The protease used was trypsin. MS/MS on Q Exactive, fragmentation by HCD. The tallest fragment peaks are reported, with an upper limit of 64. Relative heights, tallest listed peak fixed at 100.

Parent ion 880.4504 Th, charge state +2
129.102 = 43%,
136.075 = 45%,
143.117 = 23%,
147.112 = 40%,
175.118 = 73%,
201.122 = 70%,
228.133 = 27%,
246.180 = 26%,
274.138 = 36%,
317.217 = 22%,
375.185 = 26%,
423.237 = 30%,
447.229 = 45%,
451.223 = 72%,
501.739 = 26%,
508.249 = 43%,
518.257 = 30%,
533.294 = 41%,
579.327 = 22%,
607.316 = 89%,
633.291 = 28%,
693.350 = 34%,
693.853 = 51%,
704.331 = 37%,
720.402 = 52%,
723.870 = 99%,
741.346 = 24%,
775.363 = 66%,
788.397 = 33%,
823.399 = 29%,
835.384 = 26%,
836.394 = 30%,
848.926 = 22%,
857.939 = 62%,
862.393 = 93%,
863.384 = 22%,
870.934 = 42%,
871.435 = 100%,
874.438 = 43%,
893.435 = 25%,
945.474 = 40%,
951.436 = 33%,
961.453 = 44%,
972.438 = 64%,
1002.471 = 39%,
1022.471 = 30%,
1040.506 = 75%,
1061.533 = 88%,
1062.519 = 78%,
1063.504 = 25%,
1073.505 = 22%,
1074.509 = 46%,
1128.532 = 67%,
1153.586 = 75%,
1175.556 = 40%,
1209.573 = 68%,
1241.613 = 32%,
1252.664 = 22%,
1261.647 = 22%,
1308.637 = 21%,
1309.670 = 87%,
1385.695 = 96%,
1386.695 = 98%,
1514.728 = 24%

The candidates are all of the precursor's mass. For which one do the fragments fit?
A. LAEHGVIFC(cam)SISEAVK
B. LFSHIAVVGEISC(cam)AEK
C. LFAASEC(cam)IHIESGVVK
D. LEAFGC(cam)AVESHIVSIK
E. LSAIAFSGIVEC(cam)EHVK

A, that is, LAEHGVIFC(cam)SISEAVK.

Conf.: almost certain, 99%
Fragment ions:
- 871.44: p-H2O++
- 723.87: y13++
- 607.32: b6
- 1309.67: y12
- 1040.51: y9
- 1153.59: y10
- 451.22: b4
- 720.40: b7
- 447.23: y8++
- 508.25: b5
- 129.10: y1-H2O
- 533.29: y5
- 147.11: y1
- 788.40: y14++
- 246.18: y2
- 893.44: y8
- 1514.73: b14
- 1252.66: y11
- 317.22: y3